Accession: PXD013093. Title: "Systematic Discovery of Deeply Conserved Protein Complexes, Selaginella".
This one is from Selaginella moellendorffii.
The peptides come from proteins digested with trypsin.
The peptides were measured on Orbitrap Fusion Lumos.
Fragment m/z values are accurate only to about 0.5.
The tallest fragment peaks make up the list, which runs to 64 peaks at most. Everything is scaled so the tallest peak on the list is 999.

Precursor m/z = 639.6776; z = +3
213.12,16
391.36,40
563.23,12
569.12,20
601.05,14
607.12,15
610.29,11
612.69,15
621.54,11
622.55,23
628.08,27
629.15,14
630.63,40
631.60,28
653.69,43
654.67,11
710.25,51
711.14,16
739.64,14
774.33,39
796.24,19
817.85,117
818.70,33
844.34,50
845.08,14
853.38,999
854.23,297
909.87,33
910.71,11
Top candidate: VIASQLSVEEDKVSPTSK (90%)
Elemental formula: C82H141N21O31
Calculated mass: 1916.0102 Da
Explained intensity: 63%
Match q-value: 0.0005
Source protein: Acyl carrier protein (SELMODRAFT_8093, D8T3S9)
Taxon: Selaginella moellendorffii
Precursor neutral mass: 1916.011 Da
Labelled peaks:
213.12,16 (n/a)
391.36,40 (n/a)
563.23,12 (n/a)
569.12,20 (n/a)
601.05,14 (n/a)
607.12,15 (n/a)
610.29,11 (n/a)
612.69,15 (n/a)
621.54,11 (n/a)
622.55,23 (n/a)
628.08,27 (n/a)
629.15,14 (n/a)
630.63,40 (n/a)
631.60,28 (n/a)
653.69,43 (y12²⁺)
654.67,11 (n/a)
710.25,51 (y13²⁺)
711.14,16 (n/a)
739.64,14 (n/a)
774.33,39 (y14²⁺)
796.24,19 (n/a)
817.85,117 (y15²⁺)
818.70,33 (n/a)
844.34,50 (n/a)
845.08,14 (n/a)
853.38,999 (y16²⁺)
854.23,297 (n/a)
909.87,33 (y17²⁺)
910.71,11 (n/a)